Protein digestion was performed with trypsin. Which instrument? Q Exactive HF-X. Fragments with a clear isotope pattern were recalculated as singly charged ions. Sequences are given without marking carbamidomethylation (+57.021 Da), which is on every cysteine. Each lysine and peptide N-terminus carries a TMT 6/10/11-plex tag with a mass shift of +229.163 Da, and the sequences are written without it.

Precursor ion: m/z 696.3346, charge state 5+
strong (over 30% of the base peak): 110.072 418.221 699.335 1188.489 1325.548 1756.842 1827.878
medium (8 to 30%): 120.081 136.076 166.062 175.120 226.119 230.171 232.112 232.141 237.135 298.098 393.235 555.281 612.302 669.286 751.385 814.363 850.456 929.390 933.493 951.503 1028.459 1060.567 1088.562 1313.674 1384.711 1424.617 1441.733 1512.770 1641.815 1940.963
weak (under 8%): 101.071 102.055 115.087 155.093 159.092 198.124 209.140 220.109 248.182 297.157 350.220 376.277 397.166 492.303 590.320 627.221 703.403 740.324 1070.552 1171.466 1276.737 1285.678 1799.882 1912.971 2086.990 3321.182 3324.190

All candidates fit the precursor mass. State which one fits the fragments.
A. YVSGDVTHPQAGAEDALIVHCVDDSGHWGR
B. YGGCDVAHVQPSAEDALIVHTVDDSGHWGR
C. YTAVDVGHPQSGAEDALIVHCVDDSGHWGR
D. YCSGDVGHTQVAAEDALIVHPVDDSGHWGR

A, which is YVSGDVTHPQAGAEDALIVHCVDDSGHWGR. Matching the b and y ions to the spectrum gives 26 for A, 10 for B, 20 for C and 10 for D.

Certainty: firm
Peak assignments: 110.072 is Imm-H | 1325.548 is y11 | 1756.842 is b15 | 1827.878 is b16 | 1188.489 is y10 | 699.335 is y6 | 418.221 is y3 | 751.385 is b5 | 1088.562 is b8 | 951.503 is b7 | 555.281 is y4 | 230.171 is whole tag | 1441.733 is b12 | 1512.770 is b13 | 1028.459 is y9 | 1940.963 is b17 | 929.390 is y8 | 1313.674 is b10 | 814.363 is y7 | 237.135 is internal-VH | 1384.711 is b11 | 298.098 is internal-HC | 226.119 is internal-PQ | 850.456 is b6 | 232.141 is y2 | 1424.617 is y12 | 175.120 is y1 | 612.302 is y5 | 393.235 is b1 | 136.076 is Imm-Y | 1641.815 is b14 | 933.493 is b7-H2O | 1060.567 is a8 | 492.303 is b2 | 297.157 is internal-PQA | 397.166 is internal-VHC | 1070.552 is b8-H2O | 102.055 is Imm-E | 1171.466 is y10-NH3 | 1285.678 is a10 | 159.092 is Imm-W | 209.140 is internal-VH-CO | 1912.971 is a17 | 101.071 is Imm-Q | 1799.882 is a16 | 198.124 is internal-PQ-CO | 350.220 is internal-IVH